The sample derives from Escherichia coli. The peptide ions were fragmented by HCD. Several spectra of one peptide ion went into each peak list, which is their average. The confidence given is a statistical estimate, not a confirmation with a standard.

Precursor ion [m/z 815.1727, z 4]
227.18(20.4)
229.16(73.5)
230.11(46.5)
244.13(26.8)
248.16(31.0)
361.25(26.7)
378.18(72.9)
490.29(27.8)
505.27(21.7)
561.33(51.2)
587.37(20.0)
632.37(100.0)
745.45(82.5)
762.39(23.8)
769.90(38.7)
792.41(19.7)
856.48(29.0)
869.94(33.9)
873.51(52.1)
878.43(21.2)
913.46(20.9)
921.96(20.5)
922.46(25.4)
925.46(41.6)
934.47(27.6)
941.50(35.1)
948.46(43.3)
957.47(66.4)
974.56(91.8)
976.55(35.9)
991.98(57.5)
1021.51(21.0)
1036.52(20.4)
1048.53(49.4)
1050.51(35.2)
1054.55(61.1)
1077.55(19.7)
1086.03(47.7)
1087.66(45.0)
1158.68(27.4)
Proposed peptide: VISEAGHEGKVYELAGDSAWALTQLAAELTK [90%]
PTMs: none
Formula: C145H229N37O48
Calculated mass: 3256.6616 Da
Matched intensity: 54%
Order taken from the database: V1-A15, G16-D17, T30-K31
Peak identities:
y2	248.16
y3	361.25
y4	490.29
y5	561.33
y6	632.37
y7	745.45
y8	873.51
y9	974.56
y10	1087.66
y11	1158.68
b15^2	792.41
b17^2	878.43
b18^2	921.96
b19^2	957.47
b20^2	1050.51
b21^2	1086.03
y8-NH3	856.48
int. TQ	230.11
int. VYEL	505.27
b18^2 iso1	922.46